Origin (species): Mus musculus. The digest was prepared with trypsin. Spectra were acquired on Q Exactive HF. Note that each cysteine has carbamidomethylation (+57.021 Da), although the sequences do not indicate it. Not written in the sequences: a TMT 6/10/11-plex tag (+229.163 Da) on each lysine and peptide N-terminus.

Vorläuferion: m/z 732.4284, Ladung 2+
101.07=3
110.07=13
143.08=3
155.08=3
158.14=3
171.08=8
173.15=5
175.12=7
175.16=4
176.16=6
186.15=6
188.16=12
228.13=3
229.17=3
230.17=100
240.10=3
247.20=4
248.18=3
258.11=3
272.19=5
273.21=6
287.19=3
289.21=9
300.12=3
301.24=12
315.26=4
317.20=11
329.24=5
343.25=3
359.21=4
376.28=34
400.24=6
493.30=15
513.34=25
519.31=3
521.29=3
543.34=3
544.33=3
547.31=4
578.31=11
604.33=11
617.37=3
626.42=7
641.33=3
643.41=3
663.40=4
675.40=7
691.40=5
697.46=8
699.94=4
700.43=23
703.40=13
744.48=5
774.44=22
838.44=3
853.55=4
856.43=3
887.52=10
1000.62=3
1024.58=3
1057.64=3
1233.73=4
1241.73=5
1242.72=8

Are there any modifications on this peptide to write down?
Yes, it is modified: oxidation on M2.

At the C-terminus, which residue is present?
K, lysine.

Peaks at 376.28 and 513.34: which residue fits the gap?
The gap amounts to 137.06; the matching residue is histidine (H) at residue mass 137.06.

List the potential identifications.
SM[+15.9949]FGVAIHK 99%

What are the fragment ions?
110.07  imm H
228.13  int. GVA
230.17  whole tag
289.21  a1
317.20  b1
376.28  y1
400.24  b2-64
513.34  y2
547.31  b3-64
604.33  b4-64
626.42  y3
697.46  y4
700.43  precursor-64^2
703.40  b5-64
774.44  b6-64
838.44  b6
853.55  y6
887.52  b7-64
1000.62  y7
1024.58  b8-64

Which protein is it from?
Kelch-like protein 41 (Klhl41, A2AUC9), residues 486 to 494.

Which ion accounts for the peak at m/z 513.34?
The m/z 513.34 peak is y2, meaning the last 2 residues (HK), charge 1+.

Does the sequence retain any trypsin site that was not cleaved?
No site was missed.